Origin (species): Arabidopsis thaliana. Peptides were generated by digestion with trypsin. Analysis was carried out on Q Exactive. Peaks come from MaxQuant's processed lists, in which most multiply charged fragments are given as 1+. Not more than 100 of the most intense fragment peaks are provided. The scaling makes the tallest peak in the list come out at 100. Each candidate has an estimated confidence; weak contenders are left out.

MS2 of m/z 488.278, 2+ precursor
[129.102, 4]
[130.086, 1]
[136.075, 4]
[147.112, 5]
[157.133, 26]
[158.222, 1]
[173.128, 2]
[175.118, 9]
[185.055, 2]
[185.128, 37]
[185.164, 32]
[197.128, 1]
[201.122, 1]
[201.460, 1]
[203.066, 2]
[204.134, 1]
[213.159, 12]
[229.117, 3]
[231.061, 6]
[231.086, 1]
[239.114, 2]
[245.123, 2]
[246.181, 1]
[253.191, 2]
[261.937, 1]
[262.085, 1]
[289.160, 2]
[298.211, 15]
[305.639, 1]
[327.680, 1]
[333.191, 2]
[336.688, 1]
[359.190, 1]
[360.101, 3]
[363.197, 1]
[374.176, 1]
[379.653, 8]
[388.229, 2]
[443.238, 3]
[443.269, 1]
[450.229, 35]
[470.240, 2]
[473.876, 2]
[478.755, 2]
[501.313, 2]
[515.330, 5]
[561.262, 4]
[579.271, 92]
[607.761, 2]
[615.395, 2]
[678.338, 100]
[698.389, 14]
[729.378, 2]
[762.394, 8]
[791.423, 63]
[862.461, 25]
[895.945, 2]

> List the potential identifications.
LAIVESTSR [0.99]

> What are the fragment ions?
a_2 157.13
y_1 175.12
b_2 185.13
internal-IV-28 185.16
internal-VE-28 201.12
internal-IV 213.16
internal-VE 229.12
y_2-17 245.12
b_3 298.21
y_3 363.20
y_4 450.23
y_5-18 561.26
y_5 579.27
y_6 678.34
y_7 791.42
y_8 862.46